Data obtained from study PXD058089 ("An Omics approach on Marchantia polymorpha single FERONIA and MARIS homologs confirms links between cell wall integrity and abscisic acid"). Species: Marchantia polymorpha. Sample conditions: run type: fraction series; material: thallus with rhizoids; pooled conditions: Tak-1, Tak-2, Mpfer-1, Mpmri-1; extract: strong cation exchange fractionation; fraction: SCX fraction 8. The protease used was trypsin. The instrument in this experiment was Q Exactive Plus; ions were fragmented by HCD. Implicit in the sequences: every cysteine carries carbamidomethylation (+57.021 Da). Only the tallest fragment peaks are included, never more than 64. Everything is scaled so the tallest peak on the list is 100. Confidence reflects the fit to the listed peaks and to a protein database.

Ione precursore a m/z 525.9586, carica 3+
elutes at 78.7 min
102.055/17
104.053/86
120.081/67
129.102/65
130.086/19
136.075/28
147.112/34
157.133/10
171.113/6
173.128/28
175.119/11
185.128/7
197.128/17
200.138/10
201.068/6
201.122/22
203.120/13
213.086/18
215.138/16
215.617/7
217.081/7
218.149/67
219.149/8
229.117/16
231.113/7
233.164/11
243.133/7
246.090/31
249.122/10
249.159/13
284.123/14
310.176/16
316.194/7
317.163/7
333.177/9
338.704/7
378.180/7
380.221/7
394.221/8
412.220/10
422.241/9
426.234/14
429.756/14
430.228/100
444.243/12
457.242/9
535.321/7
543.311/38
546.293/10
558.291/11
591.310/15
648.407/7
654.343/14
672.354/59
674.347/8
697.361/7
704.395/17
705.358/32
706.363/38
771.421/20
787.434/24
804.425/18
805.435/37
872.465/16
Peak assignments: 147.112 is y1 +K, 218.149 is y2 +A, 333.177 is y3 +D, 430.228 is y4 +P, 215.617 is y4++, 543.311 is y5 +L, 672.354 is y6 +E, 771.421 is y7 +V, 872.465 is y8 +T, 217.081 is b2 +TD, 444.243 is b4 +KV, 591.310 is b5 +F, 704.395 is b6 +L, 805.435 is b7 +T, 129.102 is y1-H2O, 130.086 is y1-NH3, 200.138 is y2-H2O, 201.122 is y2-NH3, 412.220 is y4-H2O, 654.343 is y6-H2O, 426.234 is b4-H2O, 787.434 is b7-H2O, 394.221 is b7-H2O++, 197.128 is int(LT-H2O), 213.086 is int(PD), 215.138 is int(LT), 229.117 is int(VE), 243.133 is int(EL), 284.123 is int(PDA), 102.055 is Imm-E, 120.081 is Imm-F
Top candidate: TDKVFLTVELPDAK
Match confidence: almost certain
Modifications: none
Elemental formula: C72H118N16O23
Error: -1.0 ppm
Bond coverage: 11 of 13
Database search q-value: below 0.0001
Observed mass: 1574.854 Da
Stretches of unproven order: T1-D2, K3-V4